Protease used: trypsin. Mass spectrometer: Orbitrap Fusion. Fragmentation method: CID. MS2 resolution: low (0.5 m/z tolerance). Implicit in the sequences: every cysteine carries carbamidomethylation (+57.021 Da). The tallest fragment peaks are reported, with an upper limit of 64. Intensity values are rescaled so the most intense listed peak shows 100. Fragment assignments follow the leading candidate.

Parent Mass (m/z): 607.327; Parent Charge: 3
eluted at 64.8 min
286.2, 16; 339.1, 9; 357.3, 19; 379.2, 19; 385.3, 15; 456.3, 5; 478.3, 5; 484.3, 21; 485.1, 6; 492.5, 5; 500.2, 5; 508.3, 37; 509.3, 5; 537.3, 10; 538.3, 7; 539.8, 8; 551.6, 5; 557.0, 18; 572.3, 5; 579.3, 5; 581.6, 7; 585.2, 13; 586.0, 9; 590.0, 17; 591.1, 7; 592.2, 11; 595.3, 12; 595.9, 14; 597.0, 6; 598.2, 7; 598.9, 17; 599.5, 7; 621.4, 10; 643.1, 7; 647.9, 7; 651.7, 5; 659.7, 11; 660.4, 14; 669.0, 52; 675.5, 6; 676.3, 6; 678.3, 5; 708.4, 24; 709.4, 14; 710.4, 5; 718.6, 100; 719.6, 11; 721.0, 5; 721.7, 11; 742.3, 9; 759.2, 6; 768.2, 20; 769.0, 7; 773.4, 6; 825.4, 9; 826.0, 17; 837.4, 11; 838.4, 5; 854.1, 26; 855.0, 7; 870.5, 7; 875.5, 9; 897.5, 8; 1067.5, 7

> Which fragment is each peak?
379.2 [y3 +FGR], 508.3 [y4 +E], 621.4 [y5 +I], 708.4 [y6 +S], 837.4 [y7 +E], 539.8 [y9(2+) +KI], 669.0 [y11(2+) +EE], 718.6 [y12(2+) +V], 768.2 [y13(2+) +V], 825.4 [y14(2+) +D], 854.1 [y15(2+) +G], 286.2 [b3 +LGD], 385.3 [b4 +V], 484.3 [b5 +V], 742.3 [b7 +EE], 870.5 [b8 +K], 492.5 [b9(2+) +I], 557.0 [b10(2+) +E], 721.7 [b13(2+) +SIE], 647.9 [b12-18(2+)], 456.3 [a5], 595.3 [b6-18 or y10-18(2+)], 485.1 [b5+i], 509.3 [y4+i], 709.4 [y6+i], 838.4 [y7+i]

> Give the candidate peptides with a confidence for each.
LGDVVEEKIESIEFGR
Posterior probability: 0.99

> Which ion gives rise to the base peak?
m/z 718.6, ion y12(2+), the last 12 residues (VEEKIESIEFGR), charge 2+.

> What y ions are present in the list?
y3, y4, y5, y6, y7, y9, y11, y12, y13, y14 and y15.